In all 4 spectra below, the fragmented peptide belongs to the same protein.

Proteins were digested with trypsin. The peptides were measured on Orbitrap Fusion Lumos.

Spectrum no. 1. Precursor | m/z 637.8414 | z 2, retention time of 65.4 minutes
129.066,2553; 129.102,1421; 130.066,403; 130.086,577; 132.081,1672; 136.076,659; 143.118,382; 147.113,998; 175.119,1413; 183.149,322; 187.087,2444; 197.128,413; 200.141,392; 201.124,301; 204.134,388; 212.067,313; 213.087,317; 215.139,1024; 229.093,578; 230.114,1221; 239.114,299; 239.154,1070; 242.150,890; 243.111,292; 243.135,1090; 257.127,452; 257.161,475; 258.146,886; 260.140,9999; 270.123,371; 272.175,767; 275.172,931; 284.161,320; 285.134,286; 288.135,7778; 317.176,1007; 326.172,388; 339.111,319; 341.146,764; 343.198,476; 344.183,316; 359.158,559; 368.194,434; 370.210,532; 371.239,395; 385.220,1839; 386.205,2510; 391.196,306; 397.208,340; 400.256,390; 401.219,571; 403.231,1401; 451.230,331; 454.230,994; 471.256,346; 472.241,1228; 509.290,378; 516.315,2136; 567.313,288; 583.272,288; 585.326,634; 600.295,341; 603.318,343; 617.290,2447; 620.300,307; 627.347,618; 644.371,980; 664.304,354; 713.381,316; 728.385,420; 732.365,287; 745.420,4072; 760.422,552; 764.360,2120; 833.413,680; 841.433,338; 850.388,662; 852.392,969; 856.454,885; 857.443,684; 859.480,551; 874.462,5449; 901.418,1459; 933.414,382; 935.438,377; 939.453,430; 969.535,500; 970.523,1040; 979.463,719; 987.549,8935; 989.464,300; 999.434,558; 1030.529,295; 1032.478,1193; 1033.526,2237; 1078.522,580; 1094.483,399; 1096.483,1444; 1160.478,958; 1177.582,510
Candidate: TWLETQIQQK
Confidence: almost certain, 99%
Alternative assignments: nothing close
Assigned peaks: 129.102 [y(1)-H2O], 130.086 [y(1)-NH3], 147.113 [y(1)], 215.139 [int. LE-CO], 230.114 [int. TQ], 242.150 [int. QI], 243.135 [int. LE], 257.127 [int. QQ], 257.161 [y(2)-H2O], 258.146 [y(2)-NH3], 260.140 [a(2)], 270.123 [b(2)-H2O], 275.172 [y(2)], 288.135 [b(2)], 326.172 [int. LET-H2O], 341.146 [int. ETQ-H2O], 343.198 [int. TQI], 344.183 [int. LET], 359.158 [int. ETQ], 370.210 [int. QIQ], 385.220 [y(3)-H2O], 386.205 [y(3)-NH3], 401.219 [b(3)], 403.231 [y(3)], 471.256 [int. TQIQ], 472.241 [int. LETQ], 516.315 [y(4)], 627.347 [y(5)-NH3], 644.371 [y(5)], 745.420 [y(6)], 856.454 [y(7)-H2O], 857.443 [y(7)-NH3], 874.462 [y(7)], 969.535 [y(8)-H2O], 970.523 [y(8)-NH3], 987.549 [y(8)]

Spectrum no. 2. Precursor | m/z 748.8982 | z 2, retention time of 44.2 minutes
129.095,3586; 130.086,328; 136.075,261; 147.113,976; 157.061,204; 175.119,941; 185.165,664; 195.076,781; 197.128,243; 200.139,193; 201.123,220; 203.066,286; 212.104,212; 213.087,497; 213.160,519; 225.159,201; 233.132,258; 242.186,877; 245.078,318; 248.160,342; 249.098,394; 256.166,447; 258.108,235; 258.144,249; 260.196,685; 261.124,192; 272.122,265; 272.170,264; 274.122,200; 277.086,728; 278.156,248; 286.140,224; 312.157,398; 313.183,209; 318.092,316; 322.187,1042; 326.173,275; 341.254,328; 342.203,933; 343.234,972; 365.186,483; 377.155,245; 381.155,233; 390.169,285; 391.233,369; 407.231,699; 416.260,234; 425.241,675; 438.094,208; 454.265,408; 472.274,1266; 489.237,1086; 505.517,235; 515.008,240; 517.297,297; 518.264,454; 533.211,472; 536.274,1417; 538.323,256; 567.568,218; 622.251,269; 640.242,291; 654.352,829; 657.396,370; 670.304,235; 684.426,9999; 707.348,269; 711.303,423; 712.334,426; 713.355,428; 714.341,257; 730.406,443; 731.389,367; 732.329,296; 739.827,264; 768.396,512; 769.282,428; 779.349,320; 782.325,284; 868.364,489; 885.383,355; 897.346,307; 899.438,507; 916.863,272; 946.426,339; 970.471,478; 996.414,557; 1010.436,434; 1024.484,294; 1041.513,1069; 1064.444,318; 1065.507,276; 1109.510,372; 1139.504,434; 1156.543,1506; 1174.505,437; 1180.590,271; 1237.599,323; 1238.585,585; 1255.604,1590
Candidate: LKVDAAMNHEQLK
Confidence: almost certain, 99%
Alternative assignments: nothing close
Assigned peaks: 130.086 [y(1)-NH3], 147.113 [y(1)], 225.159 [b(2)-NH3], 242.186 [b(2)], 258.108 [int. DAA], 260.196 [y(2)], 274.122 [int. AAM], 286.140 [int. VDA], 341.254 [b(3)], 517.297 [y(4)], 654.352 [y(5)], 768.396 [y(6)], 899.438 [y(7)], 970.471 [y(8)], 1024.484 [y(9)-NH3], 1041.513 [y(9)], 1139.504 [y(10)-NH3], 1156.543 [y(10)], 1237.599 [b(11)], 1238.585 [y(11)-NH3], 1255.604 [y(11)]

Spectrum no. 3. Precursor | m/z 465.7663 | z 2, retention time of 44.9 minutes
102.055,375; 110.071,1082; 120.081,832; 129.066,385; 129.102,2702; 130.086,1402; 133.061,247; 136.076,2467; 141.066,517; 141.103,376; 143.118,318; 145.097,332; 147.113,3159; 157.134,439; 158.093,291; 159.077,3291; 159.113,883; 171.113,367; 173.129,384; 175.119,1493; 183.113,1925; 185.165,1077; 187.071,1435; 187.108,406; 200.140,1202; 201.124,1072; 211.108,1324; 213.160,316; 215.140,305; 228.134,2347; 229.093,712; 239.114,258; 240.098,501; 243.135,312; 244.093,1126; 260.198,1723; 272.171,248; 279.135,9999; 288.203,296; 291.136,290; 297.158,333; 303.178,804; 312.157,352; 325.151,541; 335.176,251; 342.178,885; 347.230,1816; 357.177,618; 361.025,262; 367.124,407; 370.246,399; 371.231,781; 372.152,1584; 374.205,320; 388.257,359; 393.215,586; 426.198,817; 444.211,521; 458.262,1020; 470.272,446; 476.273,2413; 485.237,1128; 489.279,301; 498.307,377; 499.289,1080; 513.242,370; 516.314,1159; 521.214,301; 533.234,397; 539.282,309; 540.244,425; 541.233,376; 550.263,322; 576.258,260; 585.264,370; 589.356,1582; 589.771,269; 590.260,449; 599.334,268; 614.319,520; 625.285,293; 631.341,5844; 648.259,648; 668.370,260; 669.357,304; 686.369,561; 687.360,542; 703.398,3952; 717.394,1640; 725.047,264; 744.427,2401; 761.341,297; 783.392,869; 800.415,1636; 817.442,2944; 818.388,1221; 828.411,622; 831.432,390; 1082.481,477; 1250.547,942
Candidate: LNNIESIK
Confidence: almost certain, 99%
Alternative assignments: nothing close
Assigned peaks: 102.055 [immonium E], 129.102 [y(1)-H2O], 130.086 [y(1)-NH3], 147.113 [y(1)], 200.140 [a(2)], 211.108 [b(2)-NH3], 228.134 [b(2)], 260.198 [y(2)], 325.151 [b(3)-NH3], 342.178 [b(3)], 347.230 [y(3)], 357.177 [int. NIE], 444.211 [int. NIES], 458.262 [y(4)-H2O], 476.273 [y(4)], 589.356 [y(5)], 686.369 [y(6)-NH3], 703.398 [y(6)], 800.415 [y(7)-NH3], 817.442 [y(7)]
Probably mixed in: DAIDQQLK/2 at m/z 465.75, with 187.071 [b(2)], 388.257 [y(3)], 516.314 [y(4)], 631.341 [y(5)], 744.427 [y(6)]

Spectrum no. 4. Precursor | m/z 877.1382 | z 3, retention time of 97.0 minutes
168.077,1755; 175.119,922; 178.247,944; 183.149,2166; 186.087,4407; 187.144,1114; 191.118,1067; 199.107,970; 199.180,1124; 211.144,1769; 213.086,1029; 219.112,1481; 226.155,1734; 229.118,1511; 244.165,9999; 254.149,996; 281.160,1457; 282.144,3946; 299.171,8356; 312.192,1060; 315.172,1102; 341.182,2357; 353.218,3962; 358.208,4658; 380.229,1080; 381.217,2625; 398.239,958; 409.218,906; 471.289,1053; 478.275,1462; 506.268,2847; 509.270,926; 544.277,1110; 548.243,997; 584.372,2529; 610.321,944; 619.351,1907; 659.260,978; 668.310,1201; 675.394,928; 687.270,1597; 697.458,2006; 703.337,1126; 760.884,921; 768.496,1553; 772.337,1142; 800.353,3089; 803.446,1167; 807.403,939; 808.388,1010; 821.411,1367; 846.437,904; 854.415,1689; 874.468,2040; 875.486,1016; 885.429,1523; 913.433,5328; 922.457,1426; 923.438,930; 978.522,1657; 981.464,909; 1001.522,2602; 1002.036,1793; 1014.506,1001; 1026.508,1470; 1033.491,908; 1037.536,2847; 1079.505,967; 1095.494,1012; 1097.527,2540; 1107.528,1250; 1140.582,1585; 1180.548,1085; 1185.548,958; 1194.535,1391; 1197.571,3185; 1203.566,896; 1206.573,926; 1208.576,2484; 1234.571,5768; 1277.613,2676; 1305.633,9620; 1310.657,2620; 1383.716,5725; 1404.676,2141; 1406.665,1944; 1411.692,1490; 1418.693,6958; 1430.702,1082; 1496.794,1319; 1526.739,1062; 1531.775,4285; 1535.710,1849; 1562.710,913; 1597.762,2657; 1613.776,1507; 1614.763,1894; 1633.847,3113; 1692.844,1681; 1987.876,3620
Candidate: QGLVETPLTGHISDFEHAILINPK
Confidence: almost certain, 99%
Alternative assignments: nothing close
Assigned peaks: 168.077 [b(2)-H2O], 186.087 [b(2)], 226.155 [y(2)-H2O], 244.165 [y(2)], 281.160 [b(3)-H2O], 282.144 [b(3)-NH3], 299.171 [b(3)], 312.192 [int. TPL], 341.182 [y(3)-NH3], 358.208 [y(3)], 380.229 [b(4)-H2O], 381.217 [b(4)-NH3], 398.239 [b(4)], 409.218 [int. LTGH], 471.289 [y(4)], 506.268 [int. PLTGH], 509.270 [b(5)-H2O], 584.372 [y(5)], 610.321 [b(6)-H2O], 619.351 [int. PLTGHI], 697.458 [y(6)], 768.496 [y(7)], 854.415 [b(16)-NH3^2+], 922.457 [b(17)-H2O^2+], 978.522 [b(10)-H2O], 1001.522 [y(18)^2+], 1014.506 [b(19)-H2O^2+], 1383.716 [y(12)], 1430.702 [b(14)-H2O], 1496.794 [y(13)], 1633.847 [y(14)]

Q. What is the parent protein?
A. Cilia- and flagella-associated protein 43 (g.10408, A0A1B6FHM7, Cuerna arida).

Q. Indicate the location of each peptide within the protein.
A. TWLETQIQQK (352-361), LKVDAAMNHEQLK (803-815), QGLVETPLTGHISDFEHAILINPK (1039-1062), LNNIESIK (1113-1120).

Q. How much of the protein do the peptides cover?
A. They cover 4% of the protein, 55 of its 1274 residues.